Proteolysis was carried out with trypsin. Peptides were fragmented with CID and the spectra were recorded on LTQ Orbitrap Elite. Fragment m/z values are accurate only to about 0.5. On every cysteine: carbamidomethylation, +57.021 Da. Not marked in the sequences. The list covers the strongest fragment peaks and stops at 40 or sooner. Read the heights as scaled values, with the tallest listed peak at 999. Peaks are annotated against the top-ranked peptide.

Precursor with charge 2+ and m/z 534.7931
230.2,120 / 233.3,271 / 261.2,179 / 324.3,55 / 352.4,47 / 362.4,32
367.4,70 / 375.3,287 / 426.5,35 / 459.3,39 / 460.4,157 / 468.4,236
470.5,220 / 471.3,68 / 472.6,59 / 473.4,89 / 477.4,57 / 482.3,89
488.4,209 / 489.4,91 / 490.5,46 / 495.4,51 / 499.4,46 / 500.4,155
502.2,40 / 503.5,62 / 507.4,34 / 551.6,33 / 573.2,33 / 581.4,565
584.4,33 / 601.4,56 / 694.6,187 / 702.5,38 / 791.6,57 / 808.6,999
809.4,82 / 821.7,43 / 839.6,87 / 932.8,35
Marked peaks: {"y3 +AQ[Deamidated]R": 375.3, "y4 +I": 488.4, "y5 +L": 601.4, "y6 +T": 702.5, "y7 +H": 839.6, "b2 +QT": 230.2, "b3 +H": 367.4, "b4 +T": 468.4, "b5 +L": 581.4, "b6 +I": 694.6, "y5-NH3": 584.4, "y7-H2O": 821.7, "y4+i": 489.4}
Plausible peptides:
1) QTHTLIAQ[Deamidated]R (0.95)
Mods: deamidation on Q8; Chemical formula: C45H77N15O15; Calculated mass: 1067.5724 Da; Explained intensity: 40%; Backbone bonds with an ion: 5 of 8; Order taken from the database: Q1-T2, A7-R9